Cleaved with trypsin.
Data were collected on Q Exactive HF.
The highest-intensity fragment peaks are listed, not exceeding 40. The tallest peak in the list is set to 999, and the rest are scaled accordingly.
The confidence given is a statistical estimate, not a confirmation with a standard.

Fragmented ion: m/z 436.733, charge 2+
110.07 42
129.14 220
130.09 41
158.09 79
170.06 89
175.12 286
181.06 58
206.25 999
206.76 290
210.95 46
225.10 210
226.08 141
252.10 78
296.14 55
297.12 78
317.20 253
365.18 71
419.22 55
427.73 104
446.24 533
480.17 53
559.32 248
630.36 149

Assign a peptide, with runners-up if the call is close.
QNALEAAR - 99%

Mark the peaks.
158.09,y1-NH3
175.12,y1
225.10,b2-H2O
226.08,b2-NH3
296.14,b3-H2O
297.12,b3-NH3
317.20,y3
427.73,parent-H2O++
446.24,y4
559.32,y5
630.36,y6

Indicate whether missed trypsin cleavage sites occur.
No site was missed.

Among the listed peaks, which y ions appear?
y1, y3, y4, y5 and y6.

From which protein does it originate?
Large ribosomal subunit protein uL16 (rpl10e, Q9UWP5), residues 59 to 66.

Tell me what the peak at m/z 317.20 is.
The peak at m/z 317.20 belongs to y3, i.e. the last 3 residues (AAR), charge 1+.